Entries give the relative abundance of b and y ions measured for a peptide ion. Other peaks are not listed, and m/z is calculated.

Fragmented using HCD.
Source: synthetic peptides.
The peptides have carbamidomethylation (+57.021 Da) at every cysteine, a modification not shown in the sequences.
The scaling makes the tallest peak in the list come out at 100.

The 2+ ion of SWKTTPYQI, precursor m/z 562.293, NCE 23
(132.102, 31) <y1>
(260.160, 46) <y2>
(274.119, 60) <b2>
(402.214, 12) <b3>
(432.716, 19) <b7^2+>
(496.745, 100) <b8^2+>
(503.261, 21) <b4>
(520.277, 50) <y4>
(604.309, 42) <b5>
(701.362, 17) <b6>
(722.372, 15) <y6>
(850.467, 62) <y7>
(864.425, 71) <b7>
(992.484, 44) <b8>

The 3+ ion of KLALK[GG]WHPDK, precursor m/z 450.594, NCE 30
(147.113, 21) <y1>
(242.186, 6) <b2>
(248.629, 3) <y4^2+>
(262.140, 17) <y2>
(313.223, 3) <b3>
(341.669, 2) <y5^2+>
(359.193, 100) <y3>
(426.307, 5) <b4>
(462.738, 14) <y6^2+>
(496.251, 18) <y4>
(519.280, 27) <y7^2+>
(554.799, 46) <y8^2+>
(602.335, 17) <b9^2+>
(611.341, 38) <y9^2+>
(668.445, 3) <b5>
(682.331, 30) <y5>
(854.525, 2) <b6>
(924.469, 25) <y6>
(991.584, 3) <b7>
(1037.553, 11) <y7>
(1108.590, 4) <y8>

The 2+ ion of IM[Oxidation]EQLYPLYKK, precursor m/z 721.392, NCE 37
(147.113, 19) <y1>
(261.127, 44) <b2>
(275.208, 36) <y2>
(390.169, 17) <b3>
(438.271, 36) <y3>
(518.228, 17) <b4>
(551.355, 6) <y4>
(631.312, 7) <b5>
(648.408, 100) <y5>
(664.850, 2) <y10^2+>
(811.471, 32) <y6>
(891.428, 1) <b7>
(924.555, 17) <y7>
(1052.614, 8) <y8>
(1181.656, 21) <y9>

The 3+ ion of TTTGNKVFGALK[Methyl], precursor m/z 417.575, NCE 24
(161.128, 3) <y1>
(203.103, 15) <b2>
(275.173, 3) <y5^2+>
(324.708, 1) <y6^2+>
(345.250, 1) <y3>
(388.755, 2) <y7^2+>
(402.271, 12) <y4>
(445.777, 5) <y8^2+>
(474.287, 16) <y9^2+>
(524.811, 100) <y10^2+>
(549.340, 25) <y5>
(575.335, 19) <y11^2+>
(603.310, 2) <b6>
(648.408, 10) <y6>
(702.378, 2) <b7>
(776.503, 2) <y7>

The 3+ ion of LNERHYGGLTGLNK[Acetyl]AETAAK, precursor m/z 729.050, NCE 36
(147.113, 40) <y1>
(218.150, 33) <y2>
(228.134, 24) <b2>
(289.187, 27) <y3>
(325.672, 11) <b5^2+>
(357.177, 6) <b3>
(390.235, 30) <y4>
(435.714, 35) <b7^2+>
(464.225, 100) <b8^2+>
(513.278, 34) <b4>
(519.277, 35) <y5>
(520.767, 25) <b9^2+>
(571.291, 8) <b10^2+>
(590.314, 51) <y6>
(599.802, 56) <b11^2+>
(650.337, 65) <b5>
(656.344, 18) <b12^2+>
(713.365, 6) <b13^2+>
(760.420, 25) <y7>
(798.418, 21) <b14^2+>
(813.400, 25) <b6>
(870.422, 9) <b7>
(874.463, 52) <y8>
(898.458, 8) <b16^2+>
(927.443, 56) <b8>
(1040.527, 16) <b9>
(1044.568, 20) <y10>
(1145.616, 9) <y11>
(1198.596, 17) <b11>
(1425.723, 8) <b13>